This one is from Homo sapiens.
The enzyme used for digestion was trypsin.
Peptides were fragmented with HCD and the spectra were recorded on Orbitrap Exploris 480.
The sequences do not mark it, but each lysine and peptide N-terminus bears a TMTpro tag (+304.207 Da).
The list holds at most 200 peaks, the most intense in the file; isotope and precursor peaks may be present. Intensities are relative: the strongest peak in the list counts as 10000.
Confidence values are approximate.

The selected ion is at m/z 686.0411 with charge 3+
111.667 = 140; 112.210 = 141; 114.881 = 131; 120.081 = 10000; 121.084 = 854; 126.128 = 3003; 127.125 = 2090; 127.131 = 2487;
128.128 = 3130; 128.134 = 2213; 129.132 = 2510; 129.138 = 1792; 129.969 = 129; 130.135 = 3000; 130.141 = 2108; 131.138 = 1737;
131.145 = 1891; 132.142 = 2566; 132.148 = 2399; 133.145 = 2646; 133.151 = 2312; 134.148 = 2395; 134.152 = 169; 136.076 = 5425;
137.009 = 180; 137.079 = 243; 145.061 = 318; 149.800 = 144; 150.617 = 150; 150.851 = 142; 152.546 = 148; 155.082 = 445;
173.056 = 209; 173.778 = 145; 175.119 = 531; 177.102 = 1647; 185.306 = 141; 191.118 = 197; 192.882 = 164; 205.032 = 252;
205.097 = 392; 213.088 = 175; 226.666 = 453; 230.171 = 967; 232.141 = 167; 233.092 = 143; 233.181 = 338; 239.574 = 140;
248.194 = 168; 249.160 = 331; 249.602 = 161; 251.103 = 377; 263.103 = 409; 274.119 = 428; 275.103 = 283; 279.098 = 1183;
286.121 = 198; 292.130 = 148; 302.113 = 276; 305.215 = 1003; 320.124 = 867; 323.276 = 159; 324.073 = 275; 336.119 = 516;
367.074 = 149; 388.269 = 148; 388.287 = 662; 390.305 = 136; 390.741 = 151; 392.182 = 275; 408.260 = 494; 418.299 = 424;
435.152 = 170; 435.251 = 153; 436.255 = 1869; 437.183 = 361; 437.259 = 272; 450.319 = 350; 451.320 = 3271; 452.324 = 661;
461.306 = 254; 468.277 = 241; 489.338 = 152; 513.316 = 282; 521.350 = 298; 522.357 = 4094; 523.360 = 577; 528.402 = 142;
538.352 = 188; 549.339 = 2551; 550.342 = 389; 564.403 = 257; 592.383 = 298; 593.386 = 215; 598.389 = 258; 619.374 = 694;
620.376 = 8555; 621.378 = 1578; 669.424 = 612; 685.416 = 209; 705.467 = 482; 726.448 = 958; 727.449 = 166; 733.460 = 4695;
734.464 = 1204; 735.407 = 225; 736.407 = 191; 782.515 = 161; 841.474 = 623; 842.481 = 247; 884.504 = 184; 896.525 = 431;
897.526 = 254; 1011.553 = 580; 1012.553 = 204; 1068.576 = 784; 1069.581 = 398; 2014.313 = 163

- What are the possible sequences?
  MLAIYDGFDGFAK [secure, 99%]

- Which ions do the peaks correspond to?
  120.08 (F immonium); 121.08 (F immonium isotope); 126.13 (reporter ion); 127.13 (reporter ion); 127.13 (reporter ion); 128.13 (reporter ion); 128.13 (reporter ion); 129.13 (reporter ion); 129.14 (reporter ion); 130.14 (reporter ion); 130.14 (reporter ion); 131.14 (reporter ion); 131.15 (reporter ion); 132.14 (reporter ion); 132.15 (reporter ion); 133.15 (reporter ion); 133.15 (reporter ion); 134.15 (reporter ion); 134.15 (reporter ion); 136.08 (Y immonium); 137.08 (Y immonium isotope); 145.06 (internal DG-CO); 173.06 (internal DG); 177.10 (internal GF-CO); 205.10 (internal GF); 251.10 (internal YD-CO); 263.10 (internal FD); 279.10 (internal YD); 305.22 (intact tag); 320.12 (internal DGF); 336.12 (internal YDG); 392.18 (internal IYD); 408.26 (a1); 435.15 (internal DGFD); 436.26 (b1); 437.26 (b1 isotope); 451.32 (y1); 452.32 (y1 isotope); 522.36 (y2); 523.36 (y2 isotope); 549.34 (b2); 550.34 (b2 isotope); 592.38 (a3); 593.39 (a3 isotope); 620.38 (b3); 621.38 (b3 isotope); 669.42 (y3); 705.47 (a4); 726.45 (y4); 727.45 (y4 isotope); 733.46 (b4); 734.46 (b4 isotope); 841.47 (y5); 842.48 (y5 isotope); 896.53 (b5); 897.53 (b5 isotope); 1011.55 (b6); 1012.55 (b6 isotope); 1068.58 (b7); 1069.58 (b7 isotope)

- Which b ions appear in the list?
  b1, b2, b3, b4, b5, b6 and b7.

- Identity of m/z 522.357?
  m/z 522.357, ion y2, the last 2 residues (AK), charge 1+.

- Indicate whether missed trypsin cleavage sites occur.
  Count: 0.

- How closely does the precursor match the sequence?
  The theoretical m/z is 686.0405, which gives an error of +0.9 ppm.